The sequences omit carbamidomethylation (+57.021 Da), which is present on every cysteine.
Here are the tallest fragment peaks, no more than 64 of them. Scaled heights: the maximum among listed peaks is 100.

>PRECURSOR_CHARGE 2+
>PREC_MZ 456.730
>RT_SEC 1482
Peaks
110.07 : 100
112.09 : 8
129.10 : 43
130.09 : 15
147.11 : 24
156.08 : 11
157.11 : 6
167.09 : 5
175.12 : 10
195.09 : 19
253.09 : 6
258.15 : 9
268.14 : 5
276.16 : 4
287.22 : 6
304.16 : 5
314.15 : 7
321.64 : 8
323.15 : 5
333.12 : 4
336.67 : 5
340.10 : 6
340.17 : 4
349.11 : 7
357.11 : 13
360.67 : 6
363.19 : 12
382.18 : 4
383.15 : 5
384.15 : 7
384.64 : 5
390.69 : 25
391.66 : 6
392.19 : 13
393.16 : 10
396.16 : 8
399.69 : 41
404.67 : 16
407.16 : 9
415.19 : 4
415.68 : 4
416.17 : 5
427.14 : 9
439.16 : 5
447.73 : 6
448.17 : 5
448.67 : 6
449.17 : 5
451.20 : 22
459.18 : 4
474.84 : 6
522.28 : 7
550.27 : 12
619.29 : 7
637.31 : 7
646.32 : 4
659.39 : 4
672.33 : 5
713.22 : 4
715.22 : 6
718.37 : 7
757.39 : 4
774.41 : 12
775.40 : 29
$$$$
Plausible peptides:
#1 HGGAQVSEK (prob. 99%)
Theoretical neutral mass: 911.4461 Da
Bonds covered: 7 of 8
Measured neutral mass: 911.445 Da
Annotation: 147.11 y1, 276.16 y2, 363.19 y3, 718.37 y7, 775.40 y8, 195.09 b2, 323.15 b4, 451.20 b5, 550.27 b6, 637.31 b7, 129.10 y1-18, 130.09 y1-17, 258.15 y2-18, 757.39 y8-18, 619.29 b7-18, 167.09 a2, 522.28 a6, 447.73 precursor-18^2+, 314.15 int(GGAQ), 110.07 H immonium

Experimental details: Protease used: trypsin. Fragmentation: HCD; instrument: Orbitrap Exploris 480.